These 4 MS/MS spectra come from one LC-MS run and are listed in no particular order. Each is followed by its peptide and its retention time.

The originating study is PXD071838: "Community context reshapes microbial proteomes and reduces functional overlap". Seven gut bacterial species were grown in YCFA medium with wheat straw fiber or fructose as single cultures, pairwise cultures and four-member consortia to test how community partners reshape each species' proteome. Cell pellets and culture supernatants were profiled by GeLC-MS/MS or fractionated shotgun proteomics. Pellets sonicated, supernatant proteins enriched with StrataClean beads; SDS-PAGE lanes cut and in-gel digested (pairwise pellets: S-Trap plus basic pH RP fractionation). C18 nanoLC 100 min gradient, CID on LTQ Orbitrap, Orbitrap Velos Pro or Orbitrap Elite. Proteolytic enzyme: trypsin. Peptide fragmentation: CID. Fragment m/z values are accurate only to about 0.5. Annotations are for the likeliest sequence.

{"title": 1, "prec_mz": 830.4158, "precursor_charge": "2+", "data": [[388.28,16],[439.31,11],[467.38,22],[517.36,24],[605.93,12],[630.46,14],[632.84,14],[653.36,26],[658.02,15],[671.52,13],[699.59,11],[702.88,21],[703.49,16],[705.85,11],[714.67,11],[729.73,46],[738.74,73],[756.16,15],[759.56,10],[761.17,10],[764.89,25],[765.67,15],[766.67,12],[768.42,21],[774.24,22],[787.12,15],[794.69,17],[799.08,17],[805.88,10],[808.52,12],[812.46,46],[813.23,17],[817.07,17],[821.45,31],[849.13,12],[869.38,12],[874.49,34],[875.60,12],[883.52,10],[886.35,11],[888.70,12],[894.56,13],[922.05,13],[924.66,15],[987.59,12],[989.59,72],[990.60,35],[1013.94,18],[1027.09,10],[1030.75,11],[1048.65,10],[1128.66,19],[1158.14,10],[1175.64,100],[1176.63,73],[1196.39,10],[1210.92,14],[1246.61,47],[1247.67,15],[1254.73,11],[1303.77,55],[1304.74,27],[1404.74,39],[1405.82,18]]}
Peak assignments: y4 (388.28), b6-H2O (467.38), y5 (517.36), y6 (630.46), b7-H2O (653.36), b7 (671.52), y13++ (702.88), y14++ (738.74), y7 (759.56), b8-H2O (768.42), y15++ (774.24), prec-H2O++ (821.45), y8 (874.49), y8 isotope (875.60), b9-H2O (883.52), y9 (989.59), y9 isotope (990.60), y10 (1175.64), y10 isotope (1176.63), y11 (1246.61), y11 isotope (1247.67), b12-H2O (1254.73), y12 (1303.77), y12 isotope (1304.74), y13 (1404.74), y13 isotope (1405.82)
Proposed peptide: IAATGAWDDEIEGALK
ID confidence: confident
Eluted at 65.0 min

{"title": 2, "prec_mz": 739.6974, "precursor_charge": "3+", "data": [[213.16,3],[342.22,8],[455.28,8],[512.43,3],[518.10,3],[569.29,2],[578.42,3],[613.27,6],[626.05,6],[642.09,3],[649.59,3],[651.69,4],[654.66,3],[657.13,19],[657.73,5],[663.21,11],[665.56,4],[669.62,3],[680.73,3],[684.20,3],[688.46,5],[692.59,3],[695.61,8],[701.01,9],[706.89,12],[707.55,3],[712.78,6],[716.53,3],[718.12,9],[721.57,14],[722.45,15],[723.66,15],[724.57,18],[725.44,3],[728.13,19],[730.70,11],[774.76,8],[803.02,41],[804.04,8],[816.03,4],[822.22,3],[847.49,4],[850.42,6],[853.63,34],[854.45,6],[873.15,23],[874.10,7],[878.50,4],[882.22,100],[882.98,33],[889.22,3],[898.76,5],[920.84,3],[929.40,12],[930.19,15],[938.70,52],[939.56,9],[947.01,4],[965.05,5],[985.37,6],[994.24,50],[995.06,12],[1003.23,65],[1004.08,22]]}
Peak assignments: b2 (213.16), b3 (342.22), b4 (455.28), b5 (512.43), y10++ (578.42), b6 (613.27), y20+++ (706.89), y13++ (723.66), y14++ (774.76), y15++ (803.02), y8-H2O (850.42), y16++ (853.63), y17-H2O++ (873.15), y17++ (882.22), y18-H2O++ (929.40), y18++ (938.70), y19++ (1003.23)
Proposed peptide: VLELGTGTGSM(ox)WTGHDDLIAK
ID confidence: confident
Eluted at 58.1 min

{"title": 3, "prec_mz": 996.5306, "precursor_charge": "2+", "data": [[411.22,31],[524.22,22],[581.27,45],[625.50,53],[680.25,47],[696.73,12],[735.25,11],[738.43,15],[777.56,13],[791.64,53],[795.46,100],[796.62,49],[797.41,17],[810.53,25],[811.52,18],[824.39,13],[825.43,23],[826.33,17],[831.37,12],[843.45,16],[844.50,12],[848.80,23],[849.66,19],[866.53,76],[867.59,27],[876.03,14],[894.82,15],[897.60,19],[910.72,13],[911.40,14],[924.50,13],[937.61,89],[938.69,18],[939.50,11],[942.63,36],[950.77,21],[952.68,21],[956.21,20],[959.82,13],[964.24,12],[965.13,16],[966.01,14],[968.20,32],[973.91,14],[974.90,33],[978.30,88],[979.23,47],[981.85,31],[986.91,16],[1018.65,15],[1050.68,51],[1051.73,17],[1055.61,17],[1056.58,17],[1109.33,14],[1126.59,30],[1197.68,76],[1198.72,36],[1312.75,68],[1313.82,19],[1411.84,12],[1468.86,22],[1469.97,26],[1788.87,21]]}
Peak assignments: b4 (411.22), b5 (524.22), b6 (581.27), y6 (625.50), b7 (680.25), y7 (738.43), y8-H2O or b8-H2O (777.56), y16++ (791.64), y8 or b8 (795.46), y9 (866.53), y9 isotope (867.59), b9-H2O (924.50), y10 (937.61), y10 isotope (938.69), b9 (942.63), y11 (1050.68), y11 isotope (1051.73), b10 (1055.61), b11 (1126.59), y12 (1197.68), y12 isotope (1198.72), y13 (1312.75), y13 isotope (1313.82), y14 (1411.84), y15 (1468.86), b18 (1788.87)
Proposed peptide: (pyro)-QIADLGVDFLAAGIGNIHGK
ID confidence: confident
Eluted at 95.3 min

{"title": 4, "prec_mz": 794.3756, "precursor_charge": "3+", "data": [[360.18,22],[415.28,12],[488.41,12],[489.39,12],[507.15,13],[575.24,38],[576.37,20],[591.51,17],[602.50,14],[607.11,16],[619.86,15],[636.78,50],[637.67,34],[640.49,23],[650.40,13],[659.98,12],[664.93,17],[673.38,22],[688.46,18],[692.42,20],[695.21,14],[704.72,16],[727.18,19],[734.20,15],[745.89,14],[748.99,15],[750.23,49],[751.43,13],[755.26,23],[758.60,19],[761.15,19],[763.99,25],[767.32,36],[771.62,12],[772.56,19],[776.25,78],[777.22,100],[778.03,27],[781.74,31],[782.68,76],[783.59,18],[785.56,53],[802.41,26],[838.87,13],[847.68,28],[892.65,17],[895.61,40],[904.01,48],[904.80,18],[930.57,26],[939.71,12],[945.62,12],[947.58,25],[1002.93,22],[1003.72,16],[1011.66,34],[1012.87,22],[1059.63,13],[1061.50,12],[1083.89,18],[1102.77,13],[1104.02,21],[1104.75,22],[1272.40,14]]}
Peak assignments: y3 (360.18), y4 (488.41), y5 (575.24), y5 isotope (576.37), y12++ (602.50), b11++ (640.49), b12-H2O++ (659.98), y6 (688.46), y15++ (782.68), y7 (802.41), b16++ (847.68), b17++ (904.01), y9 (930.57), b18++ (947.58), b19++ (1011.66), b21++ or y21-H2O++ (1104.02)
Proposed peptide: RLPDGYDTM(ox)LTGDGANLSQGQR
ID confidence: confident
Eluted at 46.1 min